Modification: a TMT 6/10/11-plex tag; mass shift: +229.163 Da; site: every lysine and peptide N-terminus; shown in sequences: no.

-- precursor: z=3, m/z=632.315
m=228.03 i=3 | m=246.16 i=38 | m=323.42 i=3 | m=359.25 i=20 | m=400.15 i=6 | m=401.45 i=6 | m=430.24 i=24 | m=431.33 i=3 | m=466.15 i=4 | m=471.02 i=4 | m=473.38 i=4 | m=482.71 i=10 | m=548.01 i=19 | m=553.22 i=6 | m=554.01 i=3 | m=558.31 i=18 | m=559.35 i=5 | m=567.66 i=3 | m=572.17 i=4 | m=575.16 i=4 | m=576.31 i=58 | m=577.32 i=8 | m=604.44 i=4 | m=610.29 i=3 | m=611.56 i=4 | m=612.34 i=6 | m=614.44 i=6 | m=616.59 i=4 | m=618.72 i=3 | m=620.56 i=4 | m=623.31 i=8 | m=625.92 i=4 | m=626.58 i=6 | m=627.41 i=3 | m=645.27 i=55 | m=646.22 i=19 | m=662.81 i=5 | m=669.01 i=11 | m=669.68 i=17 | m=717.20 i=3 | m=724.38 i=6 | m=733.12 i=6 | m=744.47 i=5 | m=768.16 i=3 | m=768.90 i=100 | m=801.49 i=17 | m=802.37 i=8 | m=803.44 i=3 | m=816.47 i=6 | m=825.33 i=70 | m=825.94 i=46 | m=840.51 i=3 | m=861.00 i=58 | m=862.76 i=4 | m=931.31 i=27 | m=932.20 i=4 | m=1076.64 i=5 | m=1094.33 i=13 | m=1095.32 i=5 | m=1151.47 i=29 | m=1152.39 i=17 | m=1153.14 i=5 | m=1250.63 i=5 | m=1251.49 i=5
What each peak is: y_2 = 246.16, y_3 = 359.25, y_8²⁺ = 401.45, y_4 = 430.24, y_4 M+1 = 431.33, y_9²⁺ = 482.71, b_7²⁺ = 548.01, y_5 = 558.31, y_5 M+1 = 559.35, b_3 = 572.17, b_8²⁺ = 576.31, y_6 = 645.27, y_6 M+1 = 646.22, b_10²⁺ = 669.68, b_11-H2O²⁺ = 724.38, y_7 = 744.47, b_12²⁺ = 768.90, y_8 = 801.49, b_13-H2O²⁺ = 816.47, b_13²⁺ = 825.33, b_14²⁺ = 861.00, b_6 = 931.31, b_6 M+1 = 932.20, b_7 = 1094.33, b_7 M+1 = 1095.32, b_8 = 1151.47, b_8 M+1 = 1152.39, b_9 = 1250.63
Peptide matches:
  QDVDDEYGVSQALAR - 99%
Modified residues: only the fixed ones; Molecular formula: C77[13C]4H128N21[15N]O30; Theoretical neutral mass: 1893.9271 Da; Intensity explained: 76%; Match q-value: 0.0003; Protein match: SWI/SNF-related matrix-associated actin-dependent regulator of chromatin subfamily A member 4 (SMARCA4, P51532); Location: 712-726; Taxon: Homo sapiens; Neutral mass: 1893.923 Da; Order taken from the database: Q1-V3, D4-E6

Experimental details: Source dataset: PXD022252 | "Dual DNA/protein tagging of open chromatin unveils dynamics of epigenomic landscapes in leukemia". Organism: Homo sapiens. The sample: material: nuclear lysate; extract: streptavidin enrichment of biotin-tagged chromatin proteins. The proteins had been digested by trypsin. Fragmentation: CID; instrument: LTQ Orbitrap. Low-resolution MS/MS; allow 0.5 m/z on fragment masses.